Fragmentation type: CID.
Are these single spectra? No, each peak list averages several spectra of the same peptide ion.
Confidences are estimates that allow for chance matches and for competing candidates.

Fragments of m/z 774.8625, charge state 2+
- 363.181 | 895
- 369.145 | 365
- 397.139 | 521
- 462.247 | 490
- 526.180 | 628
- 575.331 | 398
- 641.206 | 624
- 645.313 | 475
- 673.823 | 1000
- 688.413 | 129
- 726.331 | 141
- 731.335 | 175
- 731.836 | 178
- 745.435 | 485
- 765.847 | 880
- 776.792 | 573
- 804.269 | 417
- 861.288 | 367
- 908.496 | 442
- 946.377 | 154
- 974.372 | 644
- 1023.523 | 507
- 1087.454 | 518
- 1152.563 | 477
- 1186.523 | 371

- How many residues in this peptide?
  Peptide length = 14 residues.

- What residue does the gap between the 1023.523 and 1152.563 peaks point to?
  The distance between the peaks is 129.040, which fits the residue mass of glutamate (E), 129.043.

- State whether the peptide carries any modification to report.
  No reportable modification.

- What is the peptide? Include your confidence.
  1) SDGHEDYGLLVSEK: 0.99

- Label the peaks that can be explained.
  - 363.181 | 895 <y3>
- 369.145 | 365 <a4>
- 397.139 | 521 <b4>
- 462.247 | 490 <y4>
- 526.180 | 628 <b5>
- 575.331 | 398 <y5>
- 641.206 | 624 <b6>
- 645.313 | 475 <y11++>
- 673.823 | 1000 <y12++>
- 688.413 | 129 <y6>
- 726.331 | 141 <unknown>
- 731.335 | 175 <y13++>
- 731.836 | 178 <y13++ M+1>
- 745.435 | 485 <y7>
- 765.847 | 880 <precursor-H2O++>
- 776.792 | 573 <unknown>
- 804.269 | 417 <b7>
- 861.288 | 367 <b8>
- 908.496 | 442 <y8>
- 946.377 | 154 <a9>
- 974.372 | 644 <b9>
- 1023.523 | 507 <y9>
- 1087.454 | 518 <b10>
- 1152.563 | 477 <y10>
- 1186.523 | 371 <b11>

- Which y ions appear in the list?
  y3, y4, y5, y6, y7, y8, y9, y10, y11, y12 and y13.